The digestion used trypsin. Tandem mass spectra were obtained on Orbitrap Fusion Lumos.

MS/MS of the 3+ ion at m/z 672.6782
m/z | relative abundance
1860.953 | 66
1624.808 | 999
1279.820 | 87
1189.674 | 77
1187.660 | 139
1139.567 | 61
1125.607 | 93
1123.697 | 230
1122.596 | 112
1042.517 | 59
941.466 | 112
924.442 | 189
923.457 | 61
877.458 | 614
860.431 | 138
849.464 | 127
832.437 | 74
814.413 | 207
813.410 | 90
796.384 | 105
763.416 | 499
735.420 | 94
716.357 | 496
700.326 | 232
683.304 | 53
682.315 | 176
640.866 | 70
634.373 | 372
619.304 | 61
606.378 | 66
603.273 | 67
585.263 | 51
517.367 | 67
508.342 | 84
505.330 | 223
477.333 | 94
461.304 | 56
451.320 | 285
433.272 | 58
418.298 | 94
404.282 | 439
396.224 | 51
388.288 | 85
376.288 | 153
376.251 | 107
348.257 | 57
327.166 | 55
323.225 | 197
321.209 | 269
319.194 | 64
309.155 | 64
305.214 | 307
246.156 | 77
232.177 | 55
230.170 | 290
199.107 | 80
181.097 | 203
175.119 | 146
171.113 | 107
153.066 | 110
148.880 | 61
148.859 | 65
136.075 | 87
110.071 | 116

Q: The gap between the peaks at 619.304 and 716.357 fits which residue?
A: The distance between the peaks is 97.053, which fits the residue mass of proline (P), 97.053.

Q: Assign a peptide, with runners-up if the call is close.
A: [TMTpro]-VTEENPTQPPSREDL
Reliability: 0.99
Not ruled out: none in contention

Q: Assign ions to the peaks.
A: y5 at 619.304; y6 at 716.357; y7 at 813.410; y8 at 941.466; y9 at 1042.517; y10 at 1139.567; b1 at 404.282; b2 at 505.330; b3 at 634.373; b4 at 763.416; b5 at 877.458; y7-17 at 796.384; y8-18 at 923.457; y8-17 at 924.442; b5-17 at 860.431; a1 at 376.288; a2 at 477.333; a3 at 606.378; a4 at 735.420; a5 at 849.464; int(PTQ-18) at 309.155; int(PTQ) at 327.166; int(PSRED) at 585.263; int(PPSRED) at 682.315; intact tag at 305.214

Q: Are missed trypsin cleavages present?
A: Total missed: 1 (after R12).

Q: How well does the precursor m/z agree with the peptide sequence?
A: Theory gives m/z 672.6783; the error is then -0.2 ppm.

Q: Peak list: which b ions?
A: b1, b2, b3, b4 and b5.